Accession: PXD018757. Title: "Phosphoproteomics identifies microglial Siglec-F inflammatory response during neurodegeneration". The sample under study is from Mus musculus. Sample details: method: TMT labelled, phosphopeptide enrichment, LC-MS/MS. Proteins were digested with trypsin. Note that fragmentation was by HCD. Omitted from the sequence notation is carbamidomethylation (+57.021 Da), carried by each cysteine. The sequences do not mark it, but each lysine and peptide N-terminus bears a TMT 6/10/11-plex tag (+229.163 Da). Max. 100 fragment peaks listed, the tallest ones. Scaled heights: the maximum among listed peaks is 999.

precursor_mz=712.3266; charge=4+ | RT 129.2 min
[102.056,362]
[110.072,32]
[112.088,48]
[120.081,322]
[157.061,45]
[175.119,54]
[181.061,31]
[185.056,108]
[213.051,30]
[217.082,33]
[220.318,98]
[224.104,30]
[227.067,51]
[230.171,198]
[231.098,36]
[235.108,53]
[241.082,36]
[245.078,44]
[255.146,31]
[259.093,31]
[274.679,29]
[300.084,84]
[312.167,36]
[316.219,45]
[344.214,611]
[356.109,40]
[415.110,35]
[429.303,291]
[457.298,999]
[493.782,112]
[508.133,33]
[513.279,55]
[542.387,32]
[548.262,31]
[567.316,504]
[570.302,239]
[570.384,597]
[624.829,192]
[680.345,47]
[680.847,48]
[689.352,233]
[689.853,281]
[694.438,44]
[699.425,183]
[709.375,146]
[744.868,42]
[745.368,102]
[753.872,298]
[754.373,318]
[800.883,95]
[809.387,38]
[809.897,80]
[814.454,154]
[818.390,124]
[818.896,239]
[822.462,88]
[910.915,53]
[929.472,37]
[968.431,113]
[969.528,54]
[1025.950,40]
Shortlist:
1) NLLEDDS(ph)DEEEDFFLRGPSGPR (very strong)
Modifications: phosphorylation on S7
Monoisotopic mass: 2845.2647 Da
Precursor mass error: +4.4 ppm
Explained intensity: 86%
Bond coverage: 15 of 21
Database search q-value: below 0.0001
Protein match: Vesicle-associated membrane protein 4 (Vamp4, O70480)
Organism: Mus musculus
Measured neutral mass: 2845.277 Da
Ions assigned:
175.119	y1
513.279	y5
570.302	y6
493.782	y9++
567.316	y10++
624.829	y11++
689.352	y12++
753.872	y13++
818.390	y14++
344.214	b1
457.298	b2
570.384	b3
699.425	b4
814.454	b5
929.472	b6
255.146	y2-NH3
312.167	y3-NH3
709.375	y7-NH3
822.462	y8-NH3
969.528	y9-NH3
680.345	y12-H2O++
744.868	y13-H2O++
809.387	y14-H2O++
316.219	a1
429.303	a2
542.387	a3
217.082	internal-ED-CO
227.067	internal-ED-H2O
231.098	internal-EE-CO
241.082	internal-EE-H2O
245.078	internal-ED
259.093	internal-EE
102.056	immonium E
112.088	immonium R-NH3
120.081	immonium F
230.171	whole tag
680.847	y12-H2O++ isotope
689.853	y12++ isotope
754.373	y13++ isotope
818.896	y14++ isotope